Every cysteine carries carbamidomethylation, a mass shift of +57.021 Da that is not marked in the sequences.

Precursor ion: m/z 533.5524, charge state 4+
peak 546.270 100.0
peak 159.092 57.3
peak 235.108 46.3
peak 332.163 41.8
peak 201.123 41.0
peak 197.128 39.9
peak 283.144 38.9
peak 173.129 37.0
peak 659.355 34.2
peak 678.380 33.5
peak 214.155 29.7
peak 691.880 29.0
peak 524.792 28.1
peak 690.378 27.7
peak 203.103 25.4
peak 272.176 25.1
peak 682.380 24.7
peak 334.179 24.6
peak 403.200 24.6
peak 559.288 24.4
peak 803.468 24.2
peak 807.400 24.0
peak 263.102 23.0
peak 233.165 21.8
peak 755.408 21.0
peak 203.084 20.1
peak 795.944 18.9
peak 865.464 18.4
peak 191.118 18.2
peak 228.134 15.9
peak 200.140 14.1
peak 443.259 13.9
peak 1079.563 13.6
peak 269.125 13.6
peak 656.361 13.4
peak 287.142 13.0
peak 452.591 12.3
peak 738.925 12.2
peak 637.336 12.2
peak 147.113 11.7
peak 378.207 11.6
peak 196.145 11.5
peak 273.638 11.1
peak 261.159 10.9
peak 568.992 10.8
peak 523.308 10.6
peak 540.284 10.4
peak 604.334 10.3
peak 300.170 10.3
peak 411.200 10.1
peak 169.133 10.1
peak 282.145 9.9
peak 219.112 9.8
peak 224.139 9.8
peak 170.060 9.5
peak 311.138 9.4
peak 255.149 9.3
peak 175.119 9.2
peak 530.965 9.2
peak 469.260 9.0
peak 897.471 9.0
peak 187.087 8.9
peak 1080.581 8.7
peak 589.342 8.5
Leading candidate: QIWLNLGVKPSHVLPGNMK (confidence 90%)
Mods: none; Molecular formula: C98H159N27O24S; Mass error: +1.5 ppm; Share of listed intensity explained: 32%; Cleavages seen: 8 of 18; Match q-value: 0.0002; From protein: Alanine--tRNA ligase (PSYICH_LOCUS14923, A0A9P0DFT0); Protein's organism: Psylliodes chrysocephalus; Neutral mass: 2130.180 Da
What each peak is: y1 at 147.113 | y5 at 546.270 | y5^2+ at 273.638 | y6 at 659.355 | y10 at 1079.563 | y10^2+ at 540.284 | y11^2+ at 604.334 | y13^2+ at 682.380 | y14^2+ at 738.925 | y15^2+ at 795.944 | y15^3+ at 530.965 | b2-H2O at 224.139 | b3-NH3 at 411.200 | b4-H2O at 523.308 | b12-H2O^2+ at 678.380 | a2 at 214.155 | PGN internal at 269.125 | W immonium at 159.092

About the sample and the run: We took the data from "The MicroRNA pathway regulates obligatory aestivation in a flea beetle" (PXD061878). Biological source: Psylliodes chrysocephalus. Enzyme used for proteolysis: trypsin. Which instrument and fragmentation? Q Exactive and HCD.